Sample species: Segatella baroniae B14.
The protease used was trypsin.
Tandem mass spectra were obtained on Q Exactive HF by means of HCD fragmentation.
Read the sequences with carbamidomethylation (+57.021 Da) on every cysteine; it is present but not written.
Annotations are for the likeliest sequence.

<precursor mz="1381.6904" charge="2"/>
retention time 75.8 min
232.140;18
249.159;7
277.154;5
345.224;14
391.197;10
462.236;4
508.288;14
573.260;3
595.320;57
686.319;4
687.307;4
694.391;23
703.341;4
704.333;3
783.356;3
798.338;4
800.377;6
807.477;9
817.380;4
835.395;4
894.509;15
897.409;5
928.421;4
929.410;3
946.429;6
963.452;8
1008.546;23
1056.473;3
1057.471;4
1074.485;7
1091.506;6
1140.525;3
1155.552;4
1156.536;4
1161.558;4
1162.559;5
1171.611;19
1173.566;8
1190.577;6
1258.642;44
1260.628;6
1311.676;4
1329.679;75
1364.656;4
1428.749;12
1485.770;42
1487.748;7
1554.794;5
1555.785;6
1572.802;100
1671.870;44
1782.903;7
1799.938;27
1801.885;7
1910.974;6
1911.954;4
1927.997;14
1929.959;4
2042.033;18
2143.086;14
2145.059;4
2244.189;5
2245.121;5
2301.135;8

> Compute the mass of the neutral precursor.
2761.366 Da [(m/z − 1.00728) × 2].

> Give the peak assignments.
y2 (232.140) | a2 (249.159) | b2 (277.154) | y3 (345.224) | b3 (391.197) | b4 (462.236) | y4 (508.288) | y5 (595.320) | y6 (694.391) | b7-H2O (703.341) | y7 (807.477) | b8-H2O (817.380) | b8 (835.395) | y8 (894.509) | b9-NH3 (946.429) | b9 (963.452) | y9 (1008.546) | b10-NH3 (1074.485) | b10 (1091.506) | y10 (1171.611) | b11 (1190.577) | y11 (1258.642) | y12-H2O (1311.676) | y12 (1329.679) | y13 (1428.749) | y14 (1485.770) | y15-H2O (1554.794) | y15-NH3 (1555.785) | y15 (1572.802) | y16 (1671.870) | y17-NH3 (1782.903) | y17 (1799.938) | y18-NH3 (1910.974) | y18 (1927.997) | y19 (2042.033) | y20 (2143.086) | y22 (2301.135)

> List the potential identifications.
YINAGTTNQQVSGVASYNSLVSYLGR
Confidence in the match: 99%
Lower-ranked matches: n/a

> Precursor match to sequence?
Calculation gives m/z 1381.6908, hence an error of -0.3 ppm.

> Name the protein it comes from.
TonB-dependent receptor (PBR_0283, D8DV04), residues 534 to 559.